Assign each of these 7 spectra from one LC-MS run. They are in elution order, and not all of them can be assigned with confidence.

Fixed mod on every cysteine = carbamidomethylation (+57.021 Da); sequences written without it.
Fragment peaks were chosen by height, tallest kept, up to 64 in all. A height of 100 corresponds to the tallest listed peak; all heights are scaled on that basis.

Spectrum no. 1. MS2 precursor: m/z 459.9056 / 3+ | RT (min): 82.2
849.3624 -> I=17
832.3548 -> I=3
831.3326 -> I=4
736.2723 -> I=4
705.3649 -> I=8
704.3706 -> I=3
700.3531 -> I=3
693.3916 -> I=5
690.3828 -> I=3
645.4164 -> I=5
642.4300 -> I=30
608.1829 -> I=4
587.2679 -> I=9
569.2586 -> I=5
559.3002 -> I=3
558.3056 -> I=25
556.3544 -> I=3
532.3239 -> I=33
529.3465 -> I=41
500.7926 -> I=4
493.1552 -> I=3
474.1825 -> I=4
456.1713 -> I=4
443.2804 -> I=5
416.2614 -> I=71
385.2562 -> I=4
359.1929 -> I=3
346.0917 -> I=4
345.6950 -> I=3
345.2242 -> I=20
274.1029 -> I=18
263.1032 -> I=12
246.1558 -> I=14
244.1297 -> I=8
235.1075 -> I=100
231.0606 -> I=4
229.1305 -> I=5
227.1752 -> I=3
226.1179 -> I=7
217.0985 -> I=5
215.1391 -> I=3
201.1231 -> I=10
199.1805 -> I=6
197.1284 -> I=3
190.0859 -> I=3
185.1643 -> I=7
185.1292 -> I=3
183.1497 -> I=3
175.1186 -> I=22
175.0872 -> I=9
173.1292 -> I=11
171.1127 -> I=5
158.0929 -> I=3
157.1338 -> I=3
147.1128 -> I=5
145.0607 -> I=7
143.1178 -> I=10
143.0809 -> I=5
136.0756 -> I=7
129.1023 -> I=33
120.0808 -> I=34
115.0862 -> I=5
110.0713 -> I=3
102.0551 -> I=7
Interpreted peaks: 120.0808 immonium F; 143.1178 internal-AV-CO; 157.1338 internal-IA-CO; 158.0929 y1-NH3+; 171.1127 internal-AV; 175.1186 y1+; 185.1292 internal-IA; 199.1805 internal-LI-CO; 227.1752 internal-LI; 229.1305 y2-NH3+; 231.0606 internal-DD; 235.1075 a2+; 244.1297 internal-DK; 246.1558 y2+; 263.1032 b2+; 345.2242 y3+; 416.2614 y4+; 443.2804 y8++; 474.1825 internal-DDDK; 493.1552 b4+; 500.7926 y9++; 529.3465 y5+; 558.3056 y10++; 608.1829 b5+; 642.4300 y6+; 736.2723 b6+; 849.3624 b7+
First choice: DFDDDKLIAVAR
Posterior probability: 0.99
Bond coverage: 10 of 11; Neutral mass: 1376.695 Da

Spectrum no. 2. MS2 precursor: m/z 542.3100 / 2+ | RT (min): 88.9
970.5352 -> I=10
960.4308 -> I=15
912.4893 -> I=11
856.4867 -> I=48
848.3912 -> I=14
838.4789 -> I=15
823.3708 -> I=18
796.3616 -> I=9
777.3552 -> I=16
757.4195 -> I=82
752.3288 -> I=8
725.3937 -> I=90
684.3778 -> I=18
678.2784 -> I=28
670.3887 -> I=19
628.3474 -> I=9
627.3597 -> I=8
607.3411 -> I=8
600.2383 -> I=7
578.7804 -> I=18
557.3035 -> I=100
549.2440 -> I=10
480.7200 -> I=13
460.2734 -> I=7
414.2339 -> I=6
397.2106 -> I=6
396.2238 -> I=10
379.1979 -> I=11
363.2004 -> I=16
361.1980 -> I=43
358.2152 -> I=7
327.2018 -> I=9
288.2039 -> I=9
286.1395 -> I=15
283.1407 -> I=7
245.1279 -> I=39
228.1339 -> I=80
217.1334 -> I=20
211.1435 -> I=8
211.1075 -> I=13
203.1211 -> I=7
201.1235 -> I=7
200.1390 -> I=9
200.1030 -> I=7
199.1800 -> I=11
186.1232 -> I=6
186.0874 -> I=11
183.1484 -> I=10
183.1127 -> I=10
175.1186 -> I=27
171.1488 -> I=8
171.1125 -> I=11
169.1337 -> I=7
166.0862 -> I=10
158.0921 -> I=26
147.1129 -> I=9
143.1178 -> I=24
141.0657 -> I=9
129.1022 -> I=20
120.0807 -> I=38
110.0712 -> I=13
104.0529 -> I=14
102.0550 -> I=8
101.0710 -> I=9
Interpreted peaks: 158.0921 y1-NH3+; 175.1186 y1+; 200.1390 a2+; 211.1075 b2-NH3+; 228.1339 b2+; 286.1395 internal-GID; 327.2018 b3+; 396.2238 b4-H2O+; 397.2106 b4-NH3+; 414.2339 b4+; 557.3035 y5+; 607.3411 b6-NH3+; 670.3887 y6+; 757.4195 y7+; 838.4789 y8-H2O+; 856.4867 y8+; 970.5352 y9+
First choice: LNVSLPGIDR
Posterior probability: 0.99
Bond coverage: 6 of 9; Neutral mass: 1082.605 Da

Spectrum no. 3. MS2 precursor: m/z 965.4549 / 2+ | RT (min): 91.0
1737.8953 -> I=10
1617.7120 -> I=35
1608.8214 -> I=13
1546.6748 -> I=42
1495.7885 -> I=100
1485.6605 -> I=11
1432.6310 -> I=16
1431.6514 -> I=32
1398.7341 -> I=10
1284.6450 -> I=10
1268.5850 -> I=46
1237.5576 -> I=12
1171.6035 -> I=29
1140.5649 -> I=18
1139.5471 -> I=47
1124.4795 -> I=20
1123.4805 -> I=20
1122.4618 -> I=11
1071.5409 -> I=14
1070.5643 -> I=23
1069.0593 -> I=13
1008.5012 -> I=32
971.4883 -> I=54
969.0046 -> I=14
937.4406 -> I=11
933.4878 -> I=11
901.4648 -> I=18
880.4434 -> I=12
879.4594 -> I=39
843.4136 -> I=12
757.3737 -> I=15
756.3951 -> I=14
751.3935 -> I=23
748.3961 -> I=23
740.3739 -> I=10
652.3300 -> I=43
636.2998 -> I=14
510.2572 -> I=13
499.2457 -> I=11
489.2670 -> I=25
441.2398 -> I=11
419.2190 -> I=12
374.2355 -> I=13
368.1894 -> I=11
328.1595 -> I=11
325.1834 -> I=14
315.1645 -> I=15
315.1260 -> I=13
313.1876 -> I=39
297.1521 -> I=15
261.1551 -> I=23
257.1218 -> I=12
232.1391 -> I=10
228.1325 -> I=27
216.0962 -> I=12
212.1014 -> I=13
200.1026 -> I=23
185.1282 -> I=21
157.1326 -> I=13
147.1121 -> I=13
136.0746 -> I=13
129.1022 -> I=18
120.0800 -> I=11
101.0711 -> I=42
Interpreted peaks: 101.0711 immonium Q; 129.1022 y1-H2O+; 136.0746 immonium Y; 147.1121 y1+; 157.1326 a2+; 185.1282 b2+; 261.1551 y2+; 313.1876 b3+; 374.2355 y3+; 489.2670 y4+; 499.2457 b5+; 652.3300 y5+; 751.3935 y6+; 879.4594 y8+; 1008.5012 y9+; 1139.5471 y10+; 1268.5850 y11+; 1431.6514 y12+; 1546.6748 y13+; 1617.7120 y14+
First choice: IAQADYEMEGAVYDLNK
Posterior probability: 0.90
Bond coverage: 14 of 16; Neutral mass: 1928.895 Da
Looks chimeric with: INSASANVTVAGAGALPNLTVGASHTVSGQK/3 at m/z 964.85, with 228.1325 b2+; 315.1645 b3+; 756.3951 y7+; 971.4883 y10+; 1070.5643 y11+; 1171.6035 y12+; 1398.7341 y14+; 1495.7885 y15+

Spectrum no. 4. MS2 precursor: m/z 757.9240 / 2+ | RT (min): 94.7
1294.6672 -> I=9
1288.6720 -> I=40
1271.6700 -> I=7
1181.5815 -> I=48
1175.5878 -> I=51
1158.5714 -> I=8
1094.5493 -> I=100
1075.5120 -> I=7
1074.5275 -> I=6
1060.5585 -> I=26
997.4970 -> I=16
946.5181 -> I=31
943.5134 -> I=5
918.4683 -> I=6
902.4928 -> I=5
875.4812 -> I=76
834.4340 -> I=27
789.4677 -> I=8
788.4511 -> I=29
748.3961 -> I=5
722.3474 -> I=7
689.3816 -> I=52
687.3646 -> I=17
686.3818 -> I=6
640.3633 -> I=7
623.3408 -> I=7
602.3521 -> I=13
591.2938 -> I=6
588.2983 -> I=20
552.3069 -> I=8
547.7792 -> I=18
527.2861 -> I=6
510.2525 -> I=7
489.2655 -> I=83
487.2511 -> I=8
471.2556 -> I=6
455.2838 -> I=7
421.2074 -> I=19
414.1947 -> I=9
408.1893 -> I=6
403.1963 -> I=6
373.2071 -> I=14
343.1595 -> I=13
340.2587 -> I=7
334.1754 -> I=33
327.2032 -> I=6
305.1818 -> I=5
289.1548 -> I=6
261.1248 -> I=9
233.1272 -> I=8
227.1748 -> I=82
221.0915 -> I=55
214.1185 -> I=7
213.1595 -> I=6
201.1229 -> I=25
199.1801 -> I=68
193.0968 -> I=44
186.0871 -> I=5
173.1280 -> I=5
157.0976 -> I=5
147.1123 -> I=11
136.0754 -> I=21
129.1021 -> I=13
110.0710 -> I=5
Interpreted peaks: 129.1021 y1-H2O+; 147.1123 y1+; 173.1280 internal-SL-CO; 186.0871 internal-NA; 199.1801 a2+; 201.1229 internal-SL; 227.1748 b2+; 305.1818 y3+; 340.2587 b3+; 343.1595 internal-LDN; 414.1947 internal-LDNA; 455.2838 b4+; 471.2556 y5-H2O+; 489.2655 y5+; 552.3069 b5-NH3+; 588.2983 y12++; 602.3521 y6+; 623.3408 b6-NH3+; 640.3633 b6+; 689.3816 y7+; 788.4511 y8+; 875.4812 y9+; 946.5181 y10+; 1060.5585 y11+; 1158.5714 y12-NH3+; 1175.5878 y12+; 1288.6720 y13+
First choice: LLLDNASVSLPSGTK
Posterior probability: 0.99
Bond coverage: 11 of 14; Neutral mass: 1513.833 Da
Looks chimeric with: GYLSPYFVTNPEK/2 at m/z 757.88, with 221.0915 b2+; 334.1754 b3+; 373.2071 y3+; 421.2074 b4+; 487.2511 y4+; 687.3646 y6+; 834.4340 y7+; 997.4970 y8+; 1094.5493 y9+; 1181.5815 y10+; 1294.6672 y11+

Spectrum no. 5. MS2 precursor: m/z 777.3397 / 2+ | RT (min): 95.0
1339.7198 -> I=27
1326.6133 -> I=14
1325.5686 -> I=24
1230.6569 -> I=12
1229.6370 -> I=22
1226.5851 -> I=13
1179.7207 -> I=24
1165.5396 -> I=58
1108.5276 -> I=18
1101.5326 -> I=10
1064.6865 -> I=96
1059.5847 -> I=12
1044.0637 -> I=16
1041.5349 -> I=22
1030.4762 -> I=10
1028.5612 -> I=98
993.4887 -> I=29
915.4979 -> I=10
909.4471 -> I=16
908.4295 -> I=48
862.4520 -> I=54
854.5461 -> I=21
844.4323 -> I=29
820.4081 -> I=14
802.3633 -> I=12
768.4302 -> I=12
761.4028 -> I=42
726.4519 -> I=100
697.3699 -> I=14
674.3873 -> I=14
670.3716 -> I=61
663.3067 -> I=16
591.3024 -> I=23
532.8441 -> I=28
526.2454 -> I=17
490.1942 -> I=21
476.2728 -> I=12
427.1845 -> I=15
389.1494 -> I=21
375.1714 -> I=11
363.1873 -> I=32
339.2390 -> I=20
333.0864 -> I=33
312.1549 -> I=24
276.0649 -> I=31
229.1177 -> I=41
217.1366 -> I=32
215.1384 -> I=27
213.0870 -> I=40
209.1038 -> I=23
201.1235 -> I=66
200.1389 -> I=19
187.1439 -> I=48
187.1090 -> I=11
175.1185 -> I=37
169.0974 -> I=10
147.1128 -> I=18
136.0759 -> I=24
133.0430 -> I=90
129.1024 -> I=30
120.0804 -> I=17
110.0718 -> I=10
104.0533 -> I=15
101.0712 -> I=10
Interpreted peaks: 104.0533 immonium M; 129.1024 y1-H2O+; 133.0430 immonium C(cam); 147.1128 y1+; 201.1235 a2+; 229.1177 b2+; 333.0864 internal-CGD; 363.1873 y3+; 389.1494 b3+; 476.2728 y4+; 591.3024 y5+; 761.4028 y7+; 844.4323 y8-H2O+; 862.4520 y8+; 993.4887 y9+; 1108.5276 y10+; 1165.5396 y11+; 1325.5686 y12+
First choice: DLCGDMTGIDISEK
Posterior probability: 0.90
Bond coverage: 10 of 13; Neutral mass: 1552.665 Da

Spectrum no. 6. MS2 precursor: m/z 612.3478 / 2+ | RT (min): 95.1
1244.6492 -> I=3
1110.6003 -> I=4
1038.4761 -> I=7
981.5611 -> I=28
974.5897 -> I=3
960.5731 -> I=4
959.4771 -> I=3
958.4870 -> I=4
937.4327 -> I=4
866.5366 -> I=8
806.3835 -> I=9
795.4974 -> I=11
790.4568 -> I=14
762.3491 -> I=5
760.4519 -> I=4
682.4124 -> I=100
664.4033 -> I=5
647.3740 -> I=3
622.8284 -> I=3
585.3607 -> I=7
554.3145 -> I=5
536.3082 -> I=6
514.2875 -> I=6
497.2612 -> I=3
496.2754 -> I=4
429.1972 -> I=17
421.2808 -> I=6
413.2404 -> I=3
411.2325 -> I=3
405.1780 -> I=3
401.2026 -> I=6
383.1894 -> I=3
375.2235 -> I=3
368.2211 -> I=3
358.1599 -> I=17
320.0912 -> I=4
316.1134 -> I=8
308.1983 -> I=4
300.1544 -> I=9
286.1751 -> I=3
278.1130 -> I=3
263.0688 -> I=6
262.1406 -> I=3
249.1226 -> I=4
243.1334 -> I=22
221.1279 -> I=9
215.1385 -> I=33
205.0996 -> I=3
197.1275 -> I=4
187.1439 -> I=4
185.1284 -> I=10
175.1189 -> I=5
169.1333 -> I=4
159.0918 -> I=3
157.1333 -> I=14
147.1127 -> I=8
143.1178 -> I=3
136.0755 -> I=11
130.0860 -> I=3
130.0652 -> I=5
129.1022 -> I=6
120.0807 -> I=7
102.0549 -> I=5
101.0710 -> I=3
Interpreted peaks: 102.0549 immonium E; 129.1022 y1-H2O+; 130.0860 y1-NH3+; 147.1127 y1+; 215.1385 a2+; 243.1334 b2+; 262.1406 y2+; 300.1544 internal-DAL; 308.1983 internal-LPP; 316.1134 internal-EDA; 358.1599 b3+; 375.2235 y3+; 401.2026 a4+; 421.2808 internal-LPPL; 429.1972 b4+; 536.3082 internal-PPLID; 585.3607 y5+; 664.4033 y6-H2O+; 682.4124 y6+; 795.4974 y7+; 866.5366 y8+; 981.5611 y9+; 1110.6003 y10+
First choice: LEDALPPLIDK
Posterior probability: 0.99
Bond coverage: 9 of 10; Neutral mass: 1222.681 Da
Looks chimeric with: ALTMMQDWVK/2 at m/z 611.80, with 185.1284 b2+; 286.1751 b3+; 806.3835 y6+; 937.4327 y7+; 1038.4761 y8+

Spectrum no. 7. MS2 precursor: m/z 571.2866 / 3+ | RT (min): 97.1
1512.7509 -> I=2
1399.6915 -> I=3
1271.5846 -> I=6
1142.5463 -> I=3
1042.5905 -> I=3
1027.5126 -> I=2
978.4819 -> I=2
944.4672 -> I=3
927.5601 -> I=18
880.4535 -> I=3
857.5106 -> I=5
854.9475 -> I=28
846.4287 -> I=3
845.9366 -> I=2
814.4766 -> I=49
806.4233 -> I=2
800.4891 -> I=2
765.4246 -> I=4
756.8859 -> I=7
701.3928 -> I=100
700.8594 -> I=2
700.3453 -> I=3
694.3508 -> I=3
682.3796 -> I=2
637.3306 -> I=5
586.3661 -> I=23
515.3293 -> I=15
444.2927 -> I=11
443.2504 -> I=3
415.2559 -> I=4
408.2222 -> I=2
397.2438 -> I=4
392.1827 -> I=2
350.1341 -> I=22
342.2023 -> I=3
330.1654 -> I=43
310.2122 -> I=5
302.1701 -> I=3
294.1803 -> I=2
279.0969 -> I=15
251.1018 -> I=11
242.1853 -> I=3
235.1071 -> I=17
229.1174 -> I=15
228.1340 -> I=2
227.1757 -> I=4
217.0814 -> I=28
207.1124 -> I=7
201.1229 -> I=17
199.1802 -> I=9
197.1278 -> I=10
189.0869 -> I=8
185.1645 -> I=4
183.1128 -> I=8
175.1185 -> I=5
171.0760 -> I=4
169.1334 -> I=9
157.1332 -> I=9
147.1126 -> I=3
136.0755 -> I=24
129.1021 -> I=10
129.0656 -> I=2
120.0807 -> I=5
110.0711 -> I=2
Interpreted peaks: 110.0711 immonium H; 120.0807 immonium F; 129.0656 b2+; 136.0755 immonium Y; 175.1185 y1+; 694.3508 y6+; 978.4819 y8+
First choice: AGTYELVFHAGDYLR
Posterior probability: 0.60
Neutral mass: 1710.838 Da

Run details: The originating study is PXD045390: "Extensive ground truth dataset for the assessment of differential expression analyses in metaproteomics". A ground-truth metaproteomics dataset built to benchmark statistical methods for differential protein abundance. Six microbes were grown in biological quadruplicate under one or two conditions (temperature, light, medium, or closely related strains) and their peptides were mixed at defined ratios into three background matrices (mouse feces, sterile corn root, gnotobiotic mouse feces), giving 13 mixes of different complexity in quadruplicate; pure cultures were also measured. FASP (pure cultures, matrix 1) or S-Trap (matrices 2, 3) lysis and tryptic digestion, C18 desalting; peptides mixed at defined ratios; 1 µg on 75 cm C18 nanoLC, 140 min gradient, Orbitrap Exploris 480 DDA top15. Cleavage enzyme: trypsin. How were the spectra acquired? On Orbitrap Exploris 480, using HCD.